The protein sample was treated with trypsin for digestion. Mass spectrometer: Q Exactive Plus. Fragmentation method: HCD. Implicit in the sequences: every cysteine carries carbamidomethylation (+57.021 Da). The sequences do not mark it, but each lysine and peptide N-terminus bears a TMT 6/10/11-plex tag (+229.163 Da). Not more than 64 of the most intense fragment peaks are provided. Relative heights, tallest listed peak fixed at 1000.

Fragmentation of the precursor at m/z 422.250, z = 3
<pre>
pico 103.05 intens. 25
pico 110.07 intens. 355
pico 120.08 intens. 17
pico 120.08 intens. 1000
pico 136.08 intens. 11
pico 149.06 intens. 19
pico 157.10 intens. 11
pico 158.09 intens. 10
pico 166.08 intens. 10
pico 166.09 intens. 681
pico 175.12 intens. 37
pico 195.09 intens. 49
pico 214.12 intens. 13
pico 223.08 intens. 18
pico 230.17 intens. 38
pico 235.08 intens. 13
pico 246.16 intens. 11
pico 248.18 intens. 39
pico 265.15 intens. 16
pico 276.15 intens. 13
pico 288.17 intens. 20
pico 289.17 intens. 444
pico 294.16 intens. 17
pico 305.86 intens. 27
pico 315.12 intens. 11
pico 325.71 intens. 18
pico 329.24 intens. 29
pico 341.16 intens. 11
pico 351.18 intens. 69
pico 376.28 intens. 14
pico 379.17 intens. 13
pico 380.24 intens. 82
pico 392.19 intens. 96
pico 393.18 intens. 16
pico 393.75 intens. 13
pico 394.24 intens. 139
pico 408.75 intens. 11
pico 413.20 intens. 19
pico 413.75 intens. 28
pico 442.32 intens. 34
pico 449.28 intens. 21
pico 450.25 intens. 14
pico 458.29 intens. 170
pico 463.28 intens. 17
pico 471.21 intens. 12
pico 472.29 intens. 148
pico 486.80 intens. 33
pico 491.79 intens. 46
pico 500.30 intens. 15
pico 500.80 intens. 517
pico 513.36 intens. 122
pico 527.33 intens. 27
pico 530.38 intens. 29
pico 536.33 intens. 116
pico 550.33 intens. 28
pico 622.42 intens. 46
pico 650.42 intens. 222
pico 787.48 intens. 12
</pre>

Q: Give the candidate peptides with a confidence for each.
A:
  VLAHHGVGVF - confident

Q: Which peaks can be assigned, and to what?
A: y1 +F at 166.09 | y2 +V at 265.15 | b1 +V at 329.24 | b2 +L at 442.32 | b3 +A at 513.36 | b4 +H at 650.42 | b4^2 at 325.71 | b5 +H at 787.48 | b5^2 at 394.24 | b7^2 +GV at 472.29 | b8^2 +G at 500.80 | b9^2 +V at 550.33 | b6-H2O^2 at 413.75 | b7-H2O^2 at 463.28 | b8-H2O^2 at 491.79 | a4 at 622.42 | int. GV at 157.10 | int. HG at 195.09 | int. GVG at 214.12 | int. HGV at 294.16 | int. HGVG at 351.18 | immonium H at 110.07 | immonium F at 120.08 | tag ion at 230.17

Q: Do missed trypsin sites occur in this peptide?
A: None present.

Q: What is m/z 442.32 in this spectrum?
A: m/z 442.32 represents b2, namely the first 2 residues (VL), charge 1+.

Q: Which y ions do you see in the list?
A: y1 and y2.

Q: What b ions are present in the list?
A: b1, b2, b3, b4, b5, b7, b8 and b9.